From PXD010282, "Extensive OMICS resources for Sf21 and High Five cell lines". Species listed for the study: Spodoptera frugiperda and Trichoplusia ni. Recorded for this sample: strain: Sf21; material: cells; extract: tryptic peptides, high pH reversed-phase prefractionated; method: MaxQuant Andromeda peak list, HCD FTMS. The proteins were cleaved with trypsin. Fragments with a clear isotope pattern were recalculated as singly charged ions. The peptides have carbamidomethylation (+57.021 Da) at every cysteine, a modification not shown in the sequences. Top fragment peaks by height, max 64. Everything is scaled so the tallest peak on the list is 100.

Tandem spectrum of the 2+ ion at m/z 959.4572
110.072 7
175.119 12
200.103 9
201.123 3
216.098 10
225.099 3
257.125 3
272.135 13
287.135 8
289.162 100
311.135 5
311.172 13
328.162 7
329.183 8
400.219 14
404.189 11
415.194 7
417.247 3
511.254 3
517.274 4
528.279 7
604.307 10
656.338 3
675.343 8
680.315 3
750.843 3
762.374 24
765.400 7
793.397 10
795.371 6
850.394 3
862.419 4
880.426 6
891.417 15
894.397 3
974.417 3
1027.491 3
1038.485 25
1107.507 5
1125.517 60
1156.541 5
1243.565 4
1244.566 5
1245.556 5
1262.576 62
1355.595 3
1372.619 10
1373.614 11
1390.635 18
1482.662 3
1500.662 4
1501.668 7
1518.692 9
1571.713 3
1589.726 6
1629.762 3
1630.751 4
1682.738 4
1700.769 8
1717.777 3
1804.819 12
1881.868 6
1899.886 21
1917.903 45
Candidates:
* ISQAQQHSFESASIDNR	99%
Molecular formula: C79H124N26O30 | Intensity explained: 92% | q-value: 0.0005 | Cleavage: one end was not made by the enzyme | Residues the ladder does not order: none
Fragment assignments: 110.072 [Imm-H], 175.119 [y1], 200.103 [QA internal], 201.123 [b2], 216.098 [SQ internal], 225.099 [HS internal], 257.125 [QQ internal], 272.135 [y2-NH3], 287.135 [SQA internal], 289.162 [y2], 311.172 [b3-H2O], 328.162 [QAQ internal], 329.183 [b3], 400.219 [b4], 404.189 [y3], 415.194 [SQAQ internal], 511.254 [b5-NH3], 517.274 [y4], 528.279 [b5], 604.307 [y5], 656.338 [b6], 675.343 [y6], 750.843 [y13-H2O 2+], 762.374 [y7], 765.400 [a7], 793.397 [b7], 795.371 [y14 2+], 850.394 [y15-H2O 2+], 862.419 [b8-H2O], 880.426 [b8], 891.417 [y8], 894.397 [y16-NH3 2+], 1027.491 [b9], 1038.485 [y9], 1107.507 [y10-H2O], 1125.517 [y10], 1156.541 [b10], 1243.565 [b11], 1244.566 [y11-H2O], 1245.556 [y11-NH3], 1262.576 [y11], 1372.619 [y12-H2O], 1373.614 [y12-NH3], 1390.635 [y12], 1501.668 [y13-NH3], 1518.692 [y13], 1571.713 [y14-H2O], 1589.726 [y14], 1629.762 [b15], 1700.769 [y15-NH3], 1717.777 [y15], 1804.819 [y16], 1917.903 [p]